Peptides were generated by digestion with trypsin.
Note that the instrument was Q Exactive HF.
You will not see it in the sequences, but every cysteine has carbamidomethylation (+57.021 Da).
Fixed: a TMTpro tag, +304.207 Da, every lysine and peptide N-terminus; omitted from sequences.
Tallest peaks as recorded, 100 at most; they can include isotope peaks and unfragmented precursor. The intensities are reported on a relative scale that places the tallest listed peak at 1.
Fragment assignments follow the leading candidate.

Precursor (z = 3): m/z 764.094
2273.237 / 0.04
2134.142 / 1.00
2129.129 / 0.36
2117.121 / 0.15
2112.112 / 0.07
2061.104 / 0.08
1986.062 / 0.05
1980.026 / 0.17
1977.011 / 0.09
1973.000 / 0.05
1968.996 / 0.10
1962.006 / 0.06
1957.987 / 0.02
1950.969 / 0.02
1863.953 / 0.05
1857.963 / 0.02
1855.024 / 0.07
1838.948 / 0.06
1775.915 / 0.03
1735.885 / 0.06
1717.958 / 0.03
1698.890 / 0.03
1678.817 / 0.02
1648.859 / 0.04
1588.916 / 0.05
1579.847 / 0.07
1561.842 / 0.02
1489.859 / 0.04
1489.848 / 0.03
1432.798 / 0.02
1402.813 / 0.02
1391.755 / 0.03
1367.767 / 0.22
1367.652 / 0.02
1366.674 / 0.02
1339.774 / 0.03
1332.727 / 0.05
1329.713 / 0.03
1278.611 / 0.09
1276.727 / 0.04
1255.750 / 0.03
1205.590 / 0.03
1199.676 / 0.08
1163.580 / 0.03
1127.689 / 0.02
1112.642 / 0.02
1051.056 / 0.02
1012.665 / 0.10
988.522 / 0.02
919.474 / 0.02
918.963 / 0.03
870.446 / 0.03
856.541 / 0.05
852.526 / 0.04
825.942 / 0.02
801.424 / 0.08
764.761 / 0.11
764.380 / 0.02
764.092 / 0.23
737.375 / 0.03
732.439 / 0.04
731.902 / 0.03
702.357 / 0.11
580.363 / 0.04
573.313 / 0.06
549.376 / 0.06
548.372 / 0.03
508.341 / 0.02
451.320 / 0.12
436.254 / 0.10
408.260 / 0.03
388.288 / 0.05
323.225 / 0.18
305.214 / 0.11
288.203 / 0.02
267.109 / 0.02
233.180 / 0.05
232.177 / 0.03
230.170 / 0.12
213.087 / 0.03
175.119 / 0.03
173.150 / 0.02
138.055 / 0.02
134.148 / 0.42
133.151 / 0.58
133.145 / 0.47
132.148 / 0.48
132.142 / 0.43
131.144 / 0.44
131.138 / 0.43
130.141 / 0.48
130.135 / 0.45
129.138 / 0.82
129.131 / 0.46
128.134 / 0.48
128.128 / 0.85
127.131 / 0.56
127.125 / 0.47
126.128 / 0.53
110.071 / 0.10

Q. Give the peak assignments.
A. immonium H 110.071; reporter 126.128; reporter 127.125; reporter 127.131; reporter 128.128; reporter 128.134; reporter 129.131; reporter 129.138; reporter 130.135; reporter 130.141; reporter 131.138; reporter 131.144; reporter 132.142; reporter 132.148; reporter 133.145; reporter 133.151; reporter 134.148; intact tag 305.214; a1+ 408.260; b1+ 436.254; y1+ 451.320; b2+ 573.313; y2+ 580.363; b3+ 702.357; p+++ 764.092; b4+ 801.424; b5-H2O+ 870.446; y3+ 1012.665; y4+ 1127.689; b7+ 1163.580; y5+ 1255.750; b8+ 1278.611; y6+ 1402.813; y7+ 1489.848; y8+ 1588.916; y9+ 1717.958; y10+ 1855.024

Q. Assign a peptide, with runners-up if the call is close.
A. MHEVSFQDKEK [0.99]

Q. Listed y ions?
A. y1, y2, y3, y4, y5, y6, y7, y8, y9 and y10.

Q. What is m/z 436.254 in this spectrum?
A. The annotation at m/z 436.254 is b1+, which stands for the first residue (M), charge 1+.